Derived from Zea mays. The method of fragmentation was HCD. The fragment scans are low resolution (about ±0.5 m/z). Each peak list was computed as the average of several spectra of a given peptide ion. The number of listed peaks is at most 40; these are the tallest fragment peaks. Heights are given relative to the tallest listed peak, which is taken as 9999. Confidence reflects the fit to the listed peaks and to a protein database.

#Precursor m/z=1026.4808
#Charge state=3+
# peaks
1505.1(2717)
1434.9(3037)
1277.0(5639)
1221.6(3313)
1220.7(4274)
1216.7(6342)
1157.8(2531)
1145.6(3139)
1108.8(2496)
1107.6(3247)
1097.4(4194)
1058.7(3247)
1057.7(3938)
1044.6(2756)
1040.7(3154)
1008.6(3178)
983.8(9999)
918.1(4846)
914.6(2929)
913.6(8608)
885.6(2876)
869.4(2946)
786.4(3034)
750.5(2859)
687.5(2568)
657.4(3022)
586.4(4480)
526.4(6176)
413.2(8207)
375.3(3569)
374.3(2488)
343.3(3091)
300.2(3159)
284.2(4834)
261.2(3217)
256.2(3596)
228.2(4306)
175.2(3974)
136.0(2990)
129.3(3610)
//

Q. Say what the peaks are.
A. 175.2 (y(1)), 374.3 (y(3)), 586.4 (y(5)), 687.5 (y(6)), 913.6 (y(8)), 1044.6 (y(9)), 1145.6 (y(10)), 1216.7 (y(11)), 983.8 (y(17)++), 1040.7 (y(18)++), 1097.4 (y(19)++), 1277.0 (y(22)++), 284.2 (b(2)), 413.2 (b(3)), 526.4 (b(4)), 657.4 (b(5)), 786.4 (b(6)), 885.6 (b(7)), 228.2 (y(2)-H2O), 1008.6 (b(17)-H2O++), 256.2 (a(2)), 914.6 (y(8) M+1)

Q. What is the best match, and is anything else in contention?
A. PWELMEVLNPQQC(cam)HVATMPETPDQAR
Probability correct: 99%